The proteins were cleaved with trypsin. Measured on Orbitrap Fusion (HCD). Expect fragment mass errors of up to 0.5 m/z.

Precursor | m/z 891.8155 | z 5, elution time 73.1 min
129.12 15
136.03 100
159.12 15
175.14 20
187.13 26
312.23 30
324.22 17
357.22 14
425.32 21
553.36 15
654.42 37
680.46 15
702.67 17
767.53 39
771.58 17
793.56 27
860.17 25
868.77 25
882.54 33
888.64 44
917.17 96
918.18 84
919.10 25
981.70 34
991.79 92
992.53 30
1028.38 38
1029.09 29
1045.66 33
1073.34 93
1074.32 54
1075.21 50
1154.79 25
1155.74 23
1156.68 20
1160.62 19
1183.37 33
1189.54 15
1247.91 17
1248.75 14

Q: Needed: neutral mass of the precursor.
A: A neutral mass of 4454.041 Da follows from (m/z − 1.00728) × 5.

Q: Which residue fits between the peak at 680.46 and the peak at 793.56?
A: Measured gap 113.10 versus residue mass 113.08: a match to leucine or isoleucine (L/I).

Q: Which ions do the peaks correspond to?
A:
175.14: y1
312.23: y2
425.32: y3
553.36: y4
654.42: y5
767.53: y6
882.54: y7
1045.66: y8
1160.62: y9
702.67: y11^2+
860.17: y14^2+
917.17: y16^2+
981.70: y17^2+
1189.54: y30^3+
357.22: b3
680.46: b6
793.56: b7
991.79: b17^2+
1073.34: b18^2+
1154.79: b19^2+
1183.37: b20^2+
1247.91: b21^2+
136.03: Y immonium

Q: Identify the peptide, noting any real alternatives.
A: VKEPLLLPEDDTRDNVFYYGEEGGGEEDQDYDITQLHR (0.98)

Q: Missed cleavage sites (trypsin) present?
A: The sequence shows 2: after K2 and R13.

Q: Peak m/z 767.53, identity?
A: The ion at m/z 767.53 is y6, corresponding to the last 6 residues (ITQLHR), charge 1+.